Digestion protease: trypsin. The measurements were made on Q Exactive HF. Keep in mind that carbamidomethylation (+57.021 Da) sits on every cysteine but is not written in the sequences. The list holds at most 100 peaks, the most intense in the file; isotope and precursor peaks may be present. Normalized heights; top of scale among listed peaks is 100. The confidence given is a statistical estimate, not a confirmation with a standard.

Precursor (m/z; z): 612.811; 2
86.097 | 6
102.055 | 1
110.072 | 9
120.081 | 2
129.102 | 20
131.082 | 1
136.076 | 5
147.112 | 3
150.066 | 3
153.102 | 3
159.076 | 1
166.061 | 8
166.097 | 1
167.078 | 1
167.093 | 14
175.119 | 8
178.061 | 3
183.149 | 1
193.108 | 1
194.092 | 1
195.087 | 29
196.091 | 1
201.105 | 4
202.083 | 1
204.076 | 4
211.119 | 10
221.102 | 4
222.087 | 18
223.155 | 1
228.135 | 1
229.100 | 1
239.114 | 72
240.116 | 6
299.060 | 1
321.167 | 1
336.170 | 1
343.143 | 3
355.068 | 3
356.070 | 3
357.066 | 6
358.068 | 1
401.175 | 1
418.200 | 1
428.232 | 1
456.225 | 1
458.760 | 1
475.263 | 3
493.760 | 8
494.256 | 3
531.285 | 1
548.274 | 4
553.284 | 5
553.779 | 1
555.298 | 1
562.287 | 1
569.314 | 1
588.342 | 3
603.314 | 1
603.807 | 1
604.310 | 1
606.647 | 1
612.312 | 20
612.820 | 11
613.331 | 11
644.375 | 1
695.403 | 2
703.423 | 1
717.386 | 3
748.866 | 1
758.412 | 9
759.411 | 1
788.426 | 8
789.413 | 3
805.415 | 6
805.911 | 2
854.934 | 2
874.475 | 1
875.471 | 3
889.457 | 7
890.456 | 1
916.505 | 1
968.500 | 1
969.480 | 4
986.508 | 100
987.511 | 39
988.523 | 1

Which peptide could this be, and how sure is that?
THPMNLLNER (confidence 99%)

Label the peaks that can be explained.
175.119 y1, 418.200 y3, 531.285 y4, 644.375 y5, 758.412 y6, 889.457 y7, 986.508 y8, 493.760 y8 2+, 562.287 y9 2+, 239.114 b2, 336.170 b3, 401.175 y3-NH3, 968.500 y8-H2O, 969.480 y8-NH3, 553.284 y9-H2O 2+, 553.779 y9-NH3 2+, 221.102 b2-H2O, 789.413 b7-H2O, 211.119 a2, 603.807 prec-H2O 2+, 201.105 int. PM-CO, 228.135 int. NL, 229.100 int. PM, 343.143 int. PMN, 456.225 int. PMNL, 569.314 int. PMNLL, 86.097 immonium L/I, 102.055 immonium E, 110.072 immonium H, 240.116 b2 isotope, 604.310 prec-H2O 2+ isotope, 759.411 y6 isotope, 890.456 y7 isotope, 987.511 y8 isotope

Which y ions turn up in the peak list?
y1, y3, y4, y5, y6, y7, y8 and y9.

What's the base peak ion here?
mz=986.508; ion=y8; description=the last 8 residues (PMNLLNER), charge 1+

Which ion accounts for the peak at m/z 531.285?
The ion observed at m/z 531.285 is y4. It represents the last 4 residues (LNER), charge 1+.